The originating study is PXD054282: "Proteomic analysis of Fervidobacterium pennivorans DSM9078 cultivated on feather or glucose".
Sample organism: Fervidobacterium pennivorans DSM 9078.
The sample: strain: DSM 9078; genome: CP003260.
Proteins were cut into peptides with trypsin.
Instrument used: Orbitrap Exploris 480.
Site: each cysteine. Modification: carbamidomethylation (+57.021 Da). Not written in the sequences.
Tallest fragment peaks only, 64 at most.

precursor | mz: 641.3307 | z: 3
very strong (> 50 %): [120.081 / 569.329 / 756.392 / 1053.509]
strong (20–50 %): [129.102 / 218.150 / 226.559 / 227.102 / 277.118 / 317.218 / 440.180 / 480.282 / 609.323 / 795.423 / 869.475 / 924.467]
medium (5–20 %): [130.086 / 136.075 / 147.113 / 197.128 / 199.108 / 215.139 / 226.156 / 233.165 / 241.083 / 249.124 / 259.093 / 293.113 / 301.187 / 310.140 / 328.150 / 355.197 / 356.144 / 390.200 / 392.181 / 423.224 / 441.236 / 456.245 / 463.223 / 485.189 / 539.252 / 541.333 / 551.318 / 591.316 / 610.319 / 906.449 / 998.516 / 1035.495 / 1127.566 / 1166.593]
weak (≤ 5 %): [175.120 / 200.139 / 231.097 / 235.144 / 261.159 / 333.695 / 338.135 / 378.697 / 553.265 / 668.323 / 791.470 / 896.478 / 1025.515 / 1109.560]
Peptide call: KPETLPEEEIFEYVAK (prob. 0.99)
PTMs: none
Intensity explained: 93%
Bonds covered: 14 of 15
Protein's organism: Fervidobacterium pennivorans
Order not shown by the fragments: K1-P2
Identified fragments: 120.081 (imm F), 129.102 (y1-H2O), 130.086 (y1-NH3), 136.075 (imm Y), 147.113 (y1), 197.128 (int TL-H2O), 199.108 (int PE-CO), 200.139 (y2-H2O), 215.139 (int TL), 218.150 (y2), 226.156 (b2), 227.102 (int PE), 231.097 (int ET), 233.165 (int IF-CO), 241.083 (int EE-H2O), 249.124 (int FE-CO), 259.093 (int EE), 261.159 (int IF), 277.118 (int FE), 293.113 (int EY), 310.140 (int PET-H2O), 317.218 (y3), 328.150 (int PET), 333.695 (b6++), 338.135 (int PEE-H2O), 355.197 (b3), 356.144 (int PEE), 378.697 (y6++), 390.200 (int EIF), 392.181 (int EYV), 440.180 (int FEY), 441.236 (int PETL), 456.245 (b4), 480.282 (y4), 485.189 (int PEEE), 539.252 (int FEYV), 541.333 (a5), 551.318 (b5-H2O), 553.265 (int IFEY), 569.329 (b5), 591.316 (y5-H2O), 609.323 (y5), 668.323 (y11-H2O++), 756.392 (y6), 795.423 (b7), 869.475 (y7), 896.478 (a8), 906.449 (b8-H2O), 924.467 (b8), 998.516 (y8), 1025.515 (a9), 1035.495 (b9-H2O), 1053.509 (b9), 1109.560 (y9-H2O), 1127.566 (y9), 1166.593 (b10)